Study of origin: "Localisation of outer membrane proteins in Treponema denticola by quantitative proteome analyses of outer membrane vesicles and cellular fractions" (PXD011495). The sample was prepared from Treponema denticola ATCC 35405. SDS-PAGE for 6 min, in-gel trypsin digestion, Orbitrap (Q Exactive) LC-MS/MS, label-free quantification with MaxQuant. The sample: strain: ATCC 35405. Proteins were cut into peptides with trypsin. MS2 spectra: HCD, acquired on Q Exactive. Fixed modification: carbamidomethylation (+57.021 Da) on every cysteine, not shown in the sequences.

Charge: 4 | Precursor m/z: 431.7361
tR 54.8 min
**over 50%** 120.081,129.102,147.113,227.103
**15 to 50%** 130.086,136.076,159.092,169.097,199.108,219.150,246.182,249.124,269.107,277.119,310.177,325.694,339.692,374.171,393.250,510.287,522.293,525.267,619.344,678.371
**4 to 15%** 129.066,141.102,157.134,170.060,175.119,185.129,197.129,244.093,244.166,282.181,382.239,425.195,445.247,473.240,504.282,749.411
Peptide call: LKMHPAIAGDAPEFVK
Assignment confidence: 90%
Competing matches: nothing close
PTMs: none
Elemental formula: C79H126N20O21S
Calculated mass: 1722.9127 Da
Backbone bonds with an ion: 7 of 15
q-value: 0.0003
Protein: Pyruvate ferredoxin/flavodoxin oxidoreductase family protein (TDE_0665, Q73PY0)
Location: 633-648
Protein's organism: Treponema denticola
Annotation: {"147.113": "y1", "246.182": "y2", "393.250": "y3", "197.129": "y3++", "522.293": "y4", "619.344": "y5", "310.177": "y5++", "510.287": "b4", "678.371": "b6", "339.692": "b6++", "129.102": "y1-H2O", "130.086": "y1-NH3", "504.282": "y4-H2O", "129.066": "internal-AG", "141.102": "internal-PA-CO", "157.134": "internal-AI-CO", "169.097": "internal-PA", "185.129": "internal-AI", "199.108": "internal-PE-CO", "227.103": "internal-PE", "244.093": "internal-AGD", "249.124": "internal-EF-CO", "269.107": "internal-MH", "277.119": "internal-EF", "282.181": "internal-PAI", "374.171": "internal-PEF", "473.240": "internal-PEFV", "525.267": "internal-PAIAGD", "120.081": "immonium F"}